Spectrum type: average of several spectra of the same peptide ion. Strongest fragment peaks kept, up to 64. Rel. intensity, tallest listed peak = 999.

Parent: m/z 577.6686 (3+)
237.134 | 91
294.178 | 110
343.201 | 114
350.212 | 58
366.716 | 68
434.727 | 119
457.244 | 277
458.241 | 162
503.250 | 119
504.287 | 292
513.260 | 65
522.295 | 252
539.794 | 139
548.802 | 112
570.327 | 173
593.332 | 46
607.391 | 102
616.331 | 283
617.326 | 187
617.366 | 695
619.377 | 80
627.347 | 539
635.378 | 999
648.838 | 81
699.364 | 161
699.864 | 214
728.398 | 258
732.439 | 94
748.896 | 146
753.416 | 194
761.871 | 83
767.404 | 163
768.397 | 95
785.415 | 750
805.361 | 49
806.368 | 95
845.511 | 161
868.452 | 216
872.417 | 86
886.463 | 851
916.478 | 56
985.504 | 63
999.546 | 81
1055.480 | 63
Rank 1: VHLATIPITGTGINPAR
ID confidence: 0.99
Chemical formula: C77H131N23O22; Monoisotopic mass: 1729.9839 Da; Explained intensity: 76%; Cleavages seen: 12 of 16; Order not fixed by the main ion series: V1-H2, A4-T5, P15-R17
What each peak is:
343.20 → y3
457.24 → y4
570.33 → y5
627.35 → y6
728.40 → y7
785.42 → y8
886.46 → y9
999.55 → y10
548.80 → y11^2
237.13 → b2
350.21 → b3
522.30 → b5
635.38 → b6
732.44 → b7
366.72 → b7^2
845.51 → b8
767.40 → y8-H2O
768.40 → y8-NH3
868.45 → y9-H2O
434.73 → y9-H2O^2
539.79 → y11-H2O^2
504.29 → b5-H2O
617.37 → b6-H2O
607.39 → a6
458.24 → y4 iso1

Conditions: Sample species: Zea mays. Which fragmentation method? CID.